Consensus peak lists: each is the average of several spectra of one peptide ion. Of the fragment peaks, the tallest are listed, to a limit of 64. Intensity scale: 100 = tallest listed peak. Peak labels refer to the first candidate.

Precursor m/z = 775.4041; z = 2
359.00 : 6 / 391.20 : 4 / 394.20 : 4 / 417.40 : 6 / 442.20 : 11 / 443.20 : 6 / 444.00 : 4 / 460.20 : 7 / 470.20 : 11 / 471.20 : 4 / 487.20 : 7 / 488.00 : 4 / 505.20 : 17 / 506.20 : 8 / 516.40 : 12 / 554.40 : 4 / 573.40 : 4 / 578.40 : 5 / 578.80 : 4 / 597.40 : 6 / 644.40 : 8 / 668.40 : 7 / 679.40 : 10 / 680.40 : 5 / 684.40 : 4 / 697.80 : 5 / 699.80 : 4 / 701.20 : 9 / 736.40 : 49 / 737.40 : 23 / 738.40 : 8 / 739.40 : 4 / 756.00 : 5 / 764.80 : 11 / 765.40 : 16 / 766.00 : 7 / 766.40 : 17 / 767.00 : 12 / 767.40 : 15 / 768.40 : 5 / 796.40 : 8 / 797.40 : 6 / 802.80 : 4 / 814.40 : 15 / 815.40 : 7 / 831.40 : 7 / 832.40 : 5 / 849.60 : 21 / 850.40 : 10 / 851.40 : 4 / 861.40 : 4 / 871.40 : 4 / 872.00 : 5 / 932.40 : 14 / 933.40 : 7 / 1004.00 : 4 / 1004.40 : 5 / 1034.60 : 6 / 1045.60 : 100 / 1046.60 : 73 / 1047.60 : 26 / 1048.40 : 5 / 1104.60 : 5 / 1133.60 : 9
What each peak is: 1045.60: y9+, 1046.60: y9+ M+1, 736.40: y6+, 737.40: y6+ M+1, 849.60: y7+, 505.20: b5+, 766.40: precursor-H2O++, 814.40: b8+, 516.40: y4+, 679.40: y5+, 850.40: y7+ M+1, 701.20: b7+, 1133.60: b11+, 796.40: b8-H2O+, 644.40: y12++, 487.20: b5-H2O+, 831.40: y7-H2O+, 815.40: b8+ M+1, 1034.60: b10+, 680.40: y5+ M+1, 871.40: b9+
Potential peptides:
1) FDGGQPVIGYVLER: 0.99
Mods: none
Cleavages seen: 7 of 13

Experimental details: The sample originates from Danio rerio. Peptides were fragmented with CID. MS2 resolution: low (0.5 m/z tolerance).